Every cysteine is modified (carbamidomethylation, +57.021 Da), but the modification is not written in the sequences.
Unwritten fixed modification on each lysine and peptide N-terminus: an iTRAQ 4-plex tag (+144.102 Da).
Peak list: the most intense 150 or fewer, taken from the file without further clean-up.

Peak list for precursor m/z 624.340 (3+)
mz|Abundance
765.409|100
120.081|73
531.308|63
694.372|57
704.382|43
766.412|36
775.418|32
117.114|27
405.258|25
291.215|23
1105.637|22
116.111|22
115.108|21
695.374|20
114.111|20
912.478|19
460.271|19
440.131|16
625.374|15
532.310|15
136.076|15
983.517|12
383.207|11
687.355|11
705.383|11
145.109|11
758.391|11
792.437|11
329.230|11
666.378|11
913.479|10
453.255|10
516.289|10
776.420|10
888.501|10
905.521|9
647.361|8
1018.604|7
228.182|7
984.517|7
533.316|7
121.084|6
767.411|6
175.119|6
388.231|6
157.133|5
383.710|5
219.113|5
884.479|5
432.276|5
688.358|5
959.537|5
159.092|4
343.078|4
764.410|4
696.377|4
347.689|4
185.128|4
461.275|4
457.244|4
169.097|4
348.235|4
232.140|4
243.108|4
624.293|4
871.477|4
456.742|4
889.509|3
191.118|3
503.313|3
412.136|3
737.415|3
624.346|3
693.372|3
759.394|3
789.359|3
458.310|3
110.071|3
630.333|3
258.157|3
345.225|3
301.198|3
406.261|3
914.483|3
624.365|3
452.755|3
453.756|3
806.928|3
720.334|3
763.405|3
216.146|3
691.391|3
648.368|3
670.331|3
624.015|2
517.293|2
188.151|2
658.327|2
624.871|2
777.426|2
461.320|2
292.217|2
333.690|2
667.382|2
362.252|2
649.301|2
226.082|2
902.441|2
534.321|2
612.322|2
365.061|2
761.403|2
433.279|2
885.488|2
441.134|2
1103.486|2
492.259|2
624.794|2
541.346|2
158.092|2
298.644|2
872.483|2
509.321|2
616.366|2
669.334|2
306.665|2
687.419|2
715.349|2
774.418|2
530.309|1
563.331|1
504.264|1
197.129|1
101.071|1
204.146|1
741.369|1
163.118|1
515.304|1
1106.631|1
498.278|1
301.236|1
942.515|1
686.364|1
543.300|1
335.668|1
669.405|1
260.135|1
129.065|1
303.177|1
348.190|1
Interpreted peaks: 765.409 = b6; 120.081 = imm F; 531.308 = b4; 694.372 = b5; 704.382 = y5; 766.412 = b6 M+1; 775.418 = y6; 117.114 = reporter ion; 405.258 = y2; 291.215 = y1; 116.111 = reporter ion; 115.108 = reporter ion; 695.374 = b5 M+1; 114.111 = reporter ion; 912.478 = b7; 460.271 = b3; 532.310 = b4 M+1; 136.076 = imm Y; 983.517 = b8; 687.355 = y5-NH3; 705.383 = y5 M+1; 145.109 = tag ion; 758.391 = y6-NH3; 329.230 = b2; 666.378 = a5; 913.479 = b7 M+1; 516.289 = y3-NH3; 776.420 = y6 M+1; 888.501 = y7; 647.361 = y4; 984.517 = b8 M+1; 533.316 = b4 M+2; 121.084 = imm F M+1; 767.411 = b6 M+2; 388.231 = y2-NH3; 157.133 = AL-CO internal; 219.113 = AF internal; 884.479 = a7; 432.276 = a3; 688.358 = y5-NH3 M+1; 959.537 = y8; 696.377 = b5 M+2; 185.128 = AL internal; 461.275 = b3 M+1; 243.108 = NQ internal; 871.477 = y7-NH3; 889.509 = y7 M+1; 191.118 = AF-CO internal; 503.313 = a4; 737.415 = a6; 624.346 = parent³⁺; 759.394 = y6-NH3 M+1; 630.333 = y4-NH3; 406.261 = y2 M+1; 914.483 = b7 M+2; 216.146 = b1; 648.368 = y4 M+1; 517.293 = y3-NH3 M+1; 188.151 = a1; 777.426 = y6 M+2; 292.217 = y1 M+1; 667.382 = a5 M+1; 534.321 = b4 M+3; 433.279 = a3 M+1; 885.488 = a7 M+1; 872.483 = y7-NH3 M+1; 101.071 = imm Q; 515.304 = y3-H2O; 301.236 = a2; 942.515 = y8-NH3; 129.065 = AG internal
Peptide candidates:
1) ALMAYAFALAGNQNK (high, 99%)
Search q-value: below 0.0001 | Residues the ladder does not order: N12-Q13

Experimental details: Sampled organism(s): Mus musculus. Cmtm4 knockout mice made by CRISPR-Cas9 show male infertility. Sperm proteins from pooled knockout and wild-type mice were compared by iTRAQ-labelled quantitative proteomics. Digestion: trypsin. Mass spectrometer: Q Exactive.